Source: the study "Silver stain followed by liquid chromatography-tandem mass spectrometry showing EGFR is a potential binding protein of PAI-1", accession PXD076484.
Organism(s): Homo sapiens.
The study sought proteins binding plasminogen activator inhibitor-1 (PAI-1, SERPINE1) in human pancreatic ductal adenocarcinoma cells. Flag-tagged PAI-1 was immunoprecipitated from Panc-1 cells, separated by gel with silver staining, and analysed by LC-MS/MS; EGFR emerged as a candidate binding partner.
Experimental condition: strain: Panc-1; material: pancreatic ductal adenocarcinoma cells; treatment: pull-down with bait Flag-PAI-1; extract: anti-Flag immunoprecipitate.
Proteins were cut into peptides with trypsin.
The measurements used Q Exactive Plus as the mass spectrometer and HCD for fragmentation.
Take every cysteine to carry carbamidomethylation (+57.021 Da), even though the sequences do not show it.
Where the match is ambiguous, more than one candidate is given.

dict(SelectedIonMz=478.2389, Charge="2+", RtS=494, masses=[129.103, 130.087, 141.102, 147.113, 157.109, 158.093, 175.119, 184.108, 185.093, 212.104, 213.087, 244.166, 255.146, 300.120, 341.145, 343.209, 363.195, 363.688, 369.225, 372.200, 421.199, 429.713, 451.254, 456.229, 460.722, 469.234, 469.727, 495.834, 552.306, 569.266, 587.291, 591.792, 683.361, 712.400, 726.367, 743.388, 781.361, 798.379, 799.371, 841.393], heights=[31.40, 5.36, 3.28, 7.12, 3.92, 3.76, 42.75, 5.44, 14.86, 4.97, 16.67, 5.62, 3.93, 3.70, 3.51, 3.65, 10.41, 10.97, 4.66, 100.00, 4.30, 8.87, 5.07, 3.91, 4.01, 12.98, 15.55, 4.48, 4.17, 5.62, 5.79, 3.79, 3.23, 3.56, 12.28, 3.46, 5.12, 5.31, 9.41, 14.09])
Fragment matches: 175.119 y1 +R | 743.388 y6 | 372.200 y6++ | 429.713 y7++ +D | 213.087 b2 +PD | 300.120 b3 +S | 781.361 b7 | 157.109 y1-H2O | 158.093 y1-NH3 | 451.254 y3-NH3 | 552.306 y4-NH3 | 726.367 y6-NH3 | 363.195 y6-H2O++ | 363.688 y6-NH3++ | 841.393 y7-NH3 | 421.199 y7-NH3++ | 185.093 a2 | 469.234 p-H2O++ | 469.727 p-NH3++
Match: PDSSTHRR
Reliability: 95%
Molecular formula: C37H62N16O14
Monoisotopic mass: 954.4631 Da
Precursor error: +0.1 ppm
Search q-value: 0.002
Precursor neutral mass: 954.463 Da